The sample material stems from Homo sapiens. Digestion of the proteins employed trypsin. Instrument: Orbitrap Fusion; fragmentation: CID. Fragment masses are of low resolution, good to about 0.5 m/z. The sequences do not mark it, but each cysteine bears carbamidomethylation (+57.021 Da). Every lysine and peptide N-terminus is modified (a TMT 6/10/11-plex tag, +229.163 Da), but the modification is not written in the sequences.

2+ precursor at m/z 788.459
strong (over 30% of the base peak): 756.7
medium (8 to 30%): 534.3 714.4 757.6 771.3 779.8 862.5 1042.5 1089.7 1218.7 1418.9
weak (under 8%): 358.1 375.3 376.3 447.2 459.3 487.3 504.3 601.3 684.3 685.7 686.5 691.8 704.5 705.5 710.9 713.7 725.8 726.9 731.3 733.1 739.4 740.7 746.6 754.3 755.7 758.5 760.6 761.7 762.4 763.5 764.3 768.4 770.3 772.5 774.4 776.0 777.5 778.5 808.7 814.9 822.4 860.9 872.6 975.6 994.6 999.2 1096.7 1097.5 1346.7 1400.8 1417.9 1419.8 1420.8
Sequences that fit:
1. QENIASGISAK - 99%
Calculated mass: 1574.9034 Da
Share of listed intensity explained: 23%
Cleavages seen: 8 of 10
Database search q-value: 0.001
From protein: Actin remodeling regulator NHS (NHS, Q6T4R5)
Protein positions: 1376-1386
Precursor neutral mass: 1574.903 Da
Residues the ladder does not order: A5-S6, G7-I8
Labelled peaks: 376.3: y1, 447.2: y2, 459.3: a2, 487.3: b2, 534.3: y3, 601.3: b3, 704.5: y5, 714.4: b4, 768.4: b5-NH3, 774.4: y6-NH3, 862.5: y7, 872.6: b6, 975.6: y8, 1042.5: b8, 1089.7: y9, 1218.7: y10